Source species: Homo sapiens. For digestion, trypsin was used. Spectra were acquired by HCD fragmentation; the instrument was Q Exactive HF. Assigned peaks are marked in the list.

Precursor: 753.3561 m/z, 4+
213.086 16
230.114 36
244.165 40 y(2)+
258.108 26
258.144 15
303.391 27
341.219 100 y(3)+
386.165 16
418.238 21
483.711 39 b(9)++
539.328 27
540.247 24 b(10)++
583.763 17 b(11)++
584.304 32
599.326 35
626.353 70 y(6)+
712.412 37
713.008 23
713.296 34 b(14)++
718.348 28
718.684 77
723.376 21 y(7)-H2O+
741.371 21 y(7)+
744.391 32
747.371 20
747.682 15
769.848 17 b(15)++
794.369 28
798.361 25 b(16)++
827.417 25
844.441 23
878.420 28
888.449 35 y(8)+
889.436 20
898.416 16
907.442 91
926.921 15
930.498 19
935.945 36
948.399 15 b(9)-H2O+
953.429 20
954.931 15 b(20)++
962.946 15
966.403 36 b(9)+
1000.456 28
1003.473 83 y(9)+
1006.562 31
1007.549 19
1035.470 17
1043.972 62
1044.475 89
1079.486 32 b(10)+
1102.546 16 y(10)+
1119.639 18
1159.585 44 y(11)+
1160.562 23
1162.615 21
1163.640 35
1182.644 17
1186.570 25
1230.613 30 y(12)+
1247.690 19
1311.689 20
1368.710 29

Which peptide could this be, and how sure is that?
GSHHPDYTALSSGDLGGQAGVDFDPSTPPK
Confidence: confident, 99%

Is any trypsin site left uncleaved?
Missed cleavages: none.

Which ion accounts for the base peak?
The ion observed at m/z 341.219 is y(3)+. It represents the last 3 residues (PPK), charge 1+.

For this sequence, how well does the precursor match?
Referenced to the computed m/z of 753.3508, the error is +7.0 ppm.

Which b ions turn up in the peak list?
b9, b10, b11, b14, b15, b16 and b20.